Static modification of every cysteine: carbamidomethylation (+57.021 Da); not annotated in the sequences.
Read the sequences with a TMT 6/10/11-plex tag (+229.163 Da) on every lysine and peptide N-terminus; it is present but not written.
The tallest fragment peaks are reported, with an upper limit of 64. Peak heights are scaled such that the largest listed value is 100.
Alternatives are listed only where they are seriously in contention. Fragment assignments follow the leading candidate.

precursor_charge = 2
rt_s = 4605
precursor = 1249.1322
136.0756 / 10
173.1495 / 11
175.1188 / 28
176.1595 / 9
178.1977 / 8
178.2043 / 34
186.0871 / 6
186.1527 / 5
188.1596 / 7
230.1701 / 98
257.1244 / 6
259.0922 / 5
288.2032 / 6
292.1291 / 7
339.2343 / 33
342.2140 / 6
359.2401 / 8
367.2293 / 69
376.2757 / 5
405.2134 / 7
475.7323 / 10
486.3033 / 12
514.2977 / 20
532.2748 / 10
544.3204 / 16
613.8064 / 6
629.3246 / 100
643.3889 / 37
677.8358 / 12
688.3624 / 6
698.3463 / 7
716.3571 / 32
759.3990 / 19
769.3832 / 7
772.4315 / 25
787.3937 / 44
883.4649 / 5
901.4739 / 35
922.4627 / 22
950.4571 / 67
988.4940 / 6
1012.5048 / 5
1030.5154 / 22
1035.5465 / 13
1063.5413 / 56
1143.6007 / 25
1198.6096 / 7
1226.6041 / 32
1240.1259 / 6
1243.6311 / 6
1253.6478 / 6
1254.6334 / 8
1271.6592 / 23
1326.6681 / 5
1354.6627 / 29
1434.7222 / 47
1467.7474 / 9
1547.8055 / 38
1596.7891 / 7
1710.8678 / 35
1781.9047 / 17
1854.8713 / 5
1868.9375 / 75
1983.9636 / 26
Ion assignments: Y immonium at 136.0756, y1 at 175.1188, internal GQ at 186.0871, intact tag at 230.1701, internal GQA at 257.1244, internal EE at 259.0922, y2 at 288.2032, internal YQ at 292.1291, a1 at 339.2343, y3-NH3 at 342.2140, y3 at 359.2401, b1 at 367.2293, internal LYQ at 405.2134, a2 at 486.3033, b2 at 514.2977, y5 at 544.3204, b3 at 629.3246, y6 at 643.3889, b9^2 at 677.8358, a4 at 688.3624, b4-H2O at 698.3463, b4 at 716.3571, a5 at 759.3990, b5-H2O at 769.3832, y7 at 772.4315, b5 at 787.3937, y8-H2O at 883.4649, y8 at 901.4739, a6 at 922.4627, b6 at 950.4571, y9-H2O at 1012.5048, y9 at 1030.5154, a7 at 1035.5465, b7 at 1063.5413, y10 at 1143.6007, a8 at 1198.6096, b8 at 1226.6041, precursor-H2O^2 at 1240.1259, y11-H2O at 1253.6478, y11-NH3 at 1254.6334, y11 at 1271.6592, a9 at 1326.6681, b9 at 1354.6627, y12 at 1434.7222, b10 at 1467.7474, y13 at 1547.8055, b11 at 1596.7891, y14 at 1710.8678, y15 at 1781.9047, b13 at 1854.8713, y16 at 1868.9375, y17 at 1983.9636
Candidate sequences:
1) HFDSAYLYQIEEEVGQAIR | 99%
Mods: only the fixed ones
Calculated monoisotopic mass: 2496.2488 Da
Share of listed intensity explained: 91%
Bond coverage: 17 of 18
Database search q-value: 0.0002
Source protein: 3-alpha-hydroxysteroid dehydrogenase type 1 (Akr1c14, Q91WT7)
Protein positions: 48-66
Neutral mass: 2496.250 Da
Residues the ladder does not order: G15-Q16

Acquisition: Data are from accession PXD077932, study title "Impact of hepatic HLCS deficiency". The sample analysed here came from Mus musculus. Study of how liver-specific loss of the biotin ligase Hlcs, which removes all biotin-dependent carboxylation, changes the liver proteome. Livers of 24 h fasted Hlcs floxed mice injected with eGFP (control) or iCre virus were pooled in one TMT 10-plex set and fractionated into 24 fractions. Sample conditions: run type: fraction series; material: liver; genotype: Hlcs floxed; time: 24 h fasted; tmt mix: eGFP-injected control and iCre-injected Hlcs liver knockout; fraction: 13. Protease for the digest: trypsin. Mass spectrometer: Orbitrap Fusion Lumos. Fragmentation method: HCD.